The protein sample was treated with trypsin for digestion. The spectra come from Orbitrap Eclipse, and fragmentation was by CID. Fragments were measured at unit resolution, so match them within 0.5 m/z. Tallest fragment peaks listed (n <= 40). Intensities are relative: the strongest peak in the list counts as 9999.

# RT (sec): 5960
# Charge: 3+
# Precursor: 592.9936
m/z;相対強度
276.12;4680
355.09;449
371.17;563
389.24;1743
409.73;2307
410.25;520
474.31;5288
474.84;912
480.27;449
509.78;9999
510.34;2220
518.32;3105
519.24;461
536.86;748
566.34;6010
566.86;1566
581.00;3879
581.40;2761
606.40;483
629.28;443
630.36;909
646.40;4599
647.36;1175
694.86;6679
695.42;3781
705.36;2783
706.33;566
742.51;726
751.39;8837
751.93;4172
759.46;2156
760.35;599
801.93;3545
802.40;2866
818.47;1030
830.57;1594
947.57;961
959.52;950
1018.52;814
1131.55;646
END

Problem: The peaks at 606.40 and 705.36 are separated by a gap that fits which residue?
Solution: The residue mass of valine (V) is 99.07, which matches the gap of 98.96.

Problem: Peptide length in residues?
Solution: Peptide length = 13 residues.

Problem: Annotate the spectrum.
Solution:
y2	276.12
y3	389.24
b5^2+	409.73
b6^2+	474.31
y8^2+	480.27
b7^2+	509.78
y4	518.32
y4 iso1	519.24
y9^2+	536.86
b8^2+	566.34
b3	606.40
y5-NH3	629.28
b9^2+	630.36
y5	646.40
y5 iso1	647.36
b10^2+	694.86
b4	705.36
b4 iso1	706.33
b11^2+	751.39
y6	759.46
y6 iso1	760.35
b12^2+	801.93
b5	818.47
y7	830.57
b6	947.57
y8	959.52
b7	1018.52
b8	1131.55

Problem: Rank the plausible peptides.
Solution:
- [TMTpro]-DGEVLEALQELTR, probability 99%

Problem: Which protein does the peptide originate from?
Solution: RNA-binding protein Jag (KY5_4059c, A0A291QC59), residues 73 to 85 (shared; other genes: 1).

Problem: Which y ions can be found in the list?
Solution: y2, y3, y4, y5, y6, y7, y8 and y9.

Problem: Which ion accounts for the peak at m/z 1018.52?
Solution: The annotation at m/z 1018.52 is b7, which stands for the first 7 residues (DGEVLEA), charge 1+.

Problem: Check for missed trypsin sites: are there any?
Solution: No, none.